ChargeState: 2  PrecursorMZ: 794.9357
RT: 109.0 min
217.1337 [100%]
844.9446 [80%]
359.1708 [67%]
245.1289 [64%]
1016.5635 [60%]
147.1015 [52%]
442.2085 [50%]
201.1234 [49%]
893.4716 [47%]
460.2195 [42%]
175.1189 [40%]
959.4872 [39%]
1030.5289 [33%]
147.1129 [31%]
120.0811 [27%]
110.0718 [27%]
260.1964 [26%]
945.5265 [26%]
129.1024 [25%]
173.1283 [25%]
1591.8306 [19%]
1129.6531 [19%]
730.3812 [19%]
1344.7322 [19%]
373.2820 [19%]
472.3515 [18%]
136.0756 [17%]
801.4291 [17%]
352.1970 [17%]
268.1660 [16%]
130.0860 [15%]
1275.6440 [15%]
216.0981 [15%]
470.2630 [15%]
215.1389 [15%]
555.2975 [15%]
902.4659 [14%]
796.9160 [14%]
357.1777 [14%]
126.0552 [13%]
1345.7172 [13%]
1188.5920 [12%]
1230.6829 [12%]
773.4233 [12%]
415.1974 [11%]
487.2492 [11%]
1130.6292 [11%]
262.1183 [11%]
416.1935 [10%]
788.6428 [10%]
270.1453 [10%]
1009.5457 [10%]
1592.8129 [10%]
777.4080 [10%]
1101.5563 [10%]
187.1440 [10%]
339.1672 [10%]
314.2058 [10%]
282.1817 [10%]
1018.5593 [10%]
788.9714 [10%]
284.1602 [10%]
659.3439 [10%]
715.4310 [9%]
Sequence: PFNTIATEQDVLIK
Estimated confidence: very high, 99%
Lower-ranked matches: none
Modified residues: none; Formula: C72H117N17O23; Calculated mass: 1587.8508 Da; Explained intensity: 47%; Bond coverage: 10 of 13; Species: Chlamydomonas reinhardtii
Fragment annotation:
ion	m/z
y1	147.1129
y2	260.1964
y3	373.2820
y4	472.3515
y6	715.4310
y8	945.5265
y9	1016.5635
y10	1129.6531
y11	1230.6829
y12	1344.7322
b2	245.1289
b3	359.1708
b4	460.2195
y1-H2O	129.1024
y1-NH3	130.0860
b4-H2O	442.2085
b5-H2O	555.2975
a2	217.1337
int TI-CO	187.1440
int TI	215.1389
int NT	216.0981
int FN	262.1183
immonium F	120.0811

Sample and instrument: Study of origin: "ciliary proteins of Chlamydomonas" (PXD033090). Sampled organism(s): Chlamydomonas reinhardtii. Recorded for this sample: strain: 21gr (CC-1690, mt+); genotype: wild type; material: cilia. Enzymatic digestion was performed using trypsin. Instrument: Q Exactive HF, HCD.